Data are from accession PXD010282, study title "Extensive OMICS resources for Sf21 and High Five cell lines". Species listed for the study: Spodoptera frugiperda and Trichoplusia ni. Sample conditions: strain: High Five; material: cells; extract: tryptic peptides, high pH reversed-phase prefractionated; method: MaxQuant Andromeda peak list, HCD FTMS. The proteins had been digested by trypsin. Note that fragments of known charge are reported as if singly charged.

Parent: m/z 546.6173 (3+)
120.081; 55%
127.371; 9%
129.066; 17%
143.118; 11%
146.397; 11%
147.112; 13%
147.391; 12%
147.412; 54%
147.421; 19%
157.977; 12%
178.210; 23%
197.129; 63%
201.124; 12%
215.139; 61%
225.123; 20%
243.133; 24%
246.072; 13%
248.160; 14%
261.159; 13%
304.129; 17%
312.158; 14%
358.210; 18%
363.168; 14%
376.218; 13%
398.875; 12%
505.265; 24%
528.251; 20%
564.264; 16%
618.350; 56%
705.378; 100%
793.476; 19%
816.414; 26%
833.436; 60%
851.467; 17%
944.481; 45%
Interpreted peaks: 147.112 y1; 248.160 y2; 376.218 y3; 505.265 y4; 618.350 y5; 705.378 y6; 833.436 y7; 243.133 b2; 564.264 b5; 358.210 y3-H2O; 816.414 y7-NH3; 225.123 b2-H2O; 312.158 b3-H2O; 215.139 a2; 201.124 internal LS; 261.159 internal FL; 120.081 imm(F)
Proposed sequence: ELSSFLQQSLEQTK
Conf.: firm, 99%
Modified residues: none | Chemical formula: C71H116N18O26 | Monoisotopic mass: 1636.8308 Da | Mass error: -0.5 ppm | Explained intensity: 58% | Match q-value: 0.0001 | Neutral mass: 1636.830 Da